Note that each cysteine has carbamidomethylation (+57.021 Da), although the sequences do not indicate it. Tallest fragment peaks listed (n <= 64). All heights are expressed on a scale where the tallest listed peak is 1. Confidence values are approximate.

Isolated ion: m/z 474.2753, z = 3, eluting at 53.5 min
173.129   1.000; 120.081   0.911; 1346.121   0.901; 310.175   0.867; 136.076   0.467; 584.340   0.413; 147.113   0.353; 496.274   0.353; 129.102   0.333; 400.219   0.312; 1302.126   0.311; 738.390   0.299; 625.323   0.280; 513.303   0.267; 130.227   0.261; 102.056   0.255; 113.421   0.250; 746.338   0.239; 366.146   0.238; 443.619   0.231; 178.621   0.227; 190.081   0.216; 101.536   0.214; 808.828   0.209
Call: KGDVIAVLESVYK
Est. probability: 0.99
Modified residues: none | Molecular formula: C65H109N15O20 | Calculated mass: 1419.7973 Da | Error: +4.7 ppm | Backbone bonds with an ion: 7 of 12 | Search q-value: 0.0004 | Observed mass: 1419.804 Da
Interpreted peaks: 310.18 y2; 136.08 Y immonium; 584.34 b6; 147.11 y1; 496.27 y4; 129.10 y1-H2O; 400.22 b4; 625.32 y5; 513.30 b5; 102.06 E immonium

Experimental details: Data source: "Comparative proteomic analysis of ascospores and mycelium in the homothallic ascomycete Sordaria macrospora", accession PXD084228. The sample originates from Sordaria macrospora. Recorded for this sample: genotype: wild type; medium: SWG medium. Cleaved with trypsin. The fragmentation method was HCD, and the measurements were made on Q Exactive HF.